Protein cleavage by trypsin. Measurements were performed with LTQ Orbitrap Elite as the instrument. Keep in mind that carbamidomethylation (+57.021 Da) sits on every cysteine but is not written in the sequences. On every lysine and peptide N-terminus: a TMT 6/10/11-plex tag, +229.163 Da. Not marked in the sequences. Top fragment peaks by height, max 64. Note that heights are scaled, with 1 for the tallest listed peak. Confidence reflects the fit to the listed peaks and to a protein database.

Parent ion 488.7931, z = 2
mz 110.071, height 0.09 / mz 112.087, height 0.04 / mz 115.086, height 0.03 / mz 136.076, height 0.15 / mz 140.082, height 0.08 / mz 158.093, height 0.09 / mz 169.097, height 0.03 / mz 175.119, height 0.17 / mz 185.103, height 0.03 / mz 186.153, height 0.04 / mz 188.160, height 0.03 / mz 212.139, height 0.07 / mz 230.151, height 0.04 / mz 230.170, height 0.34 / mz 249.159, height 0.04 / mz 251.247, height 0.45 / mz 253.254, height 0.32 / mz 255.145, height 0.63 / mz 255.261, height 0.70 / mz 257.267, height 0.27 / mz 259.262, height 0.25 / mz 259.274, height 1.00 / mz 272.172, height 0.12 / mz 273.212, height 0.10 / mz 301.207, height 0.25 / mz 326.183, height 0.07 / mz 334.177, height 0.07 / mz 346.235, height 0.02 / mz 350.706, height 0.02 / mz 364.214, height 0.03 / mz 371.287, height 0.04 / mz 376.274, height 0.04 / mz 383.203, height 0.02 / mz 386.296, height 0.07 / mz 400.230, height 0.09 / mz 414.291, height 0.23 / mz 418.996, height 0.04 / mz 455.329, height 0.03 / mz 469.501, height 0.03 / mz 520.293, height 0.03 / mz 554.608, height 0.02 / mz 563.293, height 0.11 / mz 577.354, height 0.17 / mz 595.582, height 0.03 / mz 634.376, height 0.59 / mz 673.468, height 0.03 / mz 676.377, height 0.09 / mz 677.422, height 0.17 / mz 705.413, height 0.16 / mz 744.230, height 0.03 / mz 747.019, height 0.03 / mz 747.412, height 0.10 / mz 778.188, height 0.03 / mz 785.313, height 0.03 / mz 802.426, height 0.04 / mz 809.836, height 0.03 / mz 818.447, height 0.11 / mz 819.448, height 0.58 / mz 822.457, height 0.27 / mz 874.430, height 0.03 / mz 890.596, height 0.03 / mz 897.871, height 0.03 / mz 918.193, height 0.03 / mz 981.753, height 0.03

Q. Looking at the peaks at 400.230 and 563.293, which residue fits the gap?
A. The observed gap, 163.063, agrees with the residue mass of tyrosine (Y), 163.063.

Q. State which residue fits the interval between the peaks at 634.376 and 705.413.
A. Spacing 71.037 -> alanine (A), residue mass 71.037.

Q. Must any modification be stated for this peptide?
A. None.

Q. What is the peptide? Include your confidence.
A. ALYGAPR (99%)

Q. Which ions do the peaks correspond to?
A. R-NH3 immonium = 112.087; Y immonium = 136.076; y1-NH3+ = 158.093; y1+ = 175.119; intact tag = 230.170; y2-NH3+ = 255.145; y2+ = 272.172; a1+ = 273.212; b1+ = 301.207; y3-NH3+ = 326.183; internal LYG = 334.177; y4-NH3+ = 383.203; a2+ = 386.296; y4+ = 400.230; b2+ = 414.291; y5+ = 563.293; b3+ = 577.354; b4+ = 634.376; y6+ = 676.377; a5+ = 677.422; b5+ = 705.413

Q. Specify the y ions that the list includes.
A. y1, y2, y4, y5 and y6.